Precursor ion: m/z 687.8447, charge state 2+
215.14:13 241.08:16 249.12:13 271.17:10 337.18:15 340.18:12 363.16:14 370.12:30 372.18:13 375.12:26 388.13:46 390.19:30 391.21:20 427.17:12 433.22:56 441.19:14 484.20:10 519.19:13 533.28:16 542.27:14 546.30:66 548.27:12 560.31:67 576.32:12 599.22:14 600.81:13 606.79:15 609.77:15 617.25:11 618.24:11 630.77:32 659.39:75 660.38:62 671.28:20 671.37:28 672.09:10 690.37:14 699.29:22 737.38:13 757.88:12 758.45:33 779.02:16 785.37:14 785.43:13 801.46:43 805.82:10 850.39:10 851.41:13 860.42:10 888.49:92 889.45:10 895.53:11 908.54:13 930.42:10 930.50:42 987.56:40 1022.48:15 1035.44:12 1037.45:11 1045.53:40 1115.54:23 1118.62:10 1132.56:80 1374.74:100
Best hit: EISDGDVIISGNR
Confidence: 99%
Mods: none; Mass error: -2.8 ppm; Intensity explained: 30%; Backbone bonds with an ion: 7 of 12; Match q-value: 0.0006; Organism: Mus musculus
Fragment matches: 1132.56 y11, 659.39 y6, 546.30 y5, 433.22 y4, 930.50 y9, 1045.53 y10, 758.45 y7, 375.12 int SDGD, 1115.54 y11-NH3, 215.14 a2, 617.25 b6, 484.20 b5-H2O

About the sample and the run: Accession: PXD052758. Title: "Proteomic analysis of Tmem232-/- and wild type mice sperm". The origin of the sample is Mus musculus. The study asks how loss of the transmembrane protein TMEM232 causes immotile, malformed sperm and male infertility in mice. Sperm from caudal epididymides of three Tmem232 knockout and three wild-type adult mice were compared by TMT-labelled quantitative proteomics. The protein sample was treated with trypsin for digestion. Recorded on timsTOF Pro. Charge deconvolution was applied to those fragments whose charge was readable.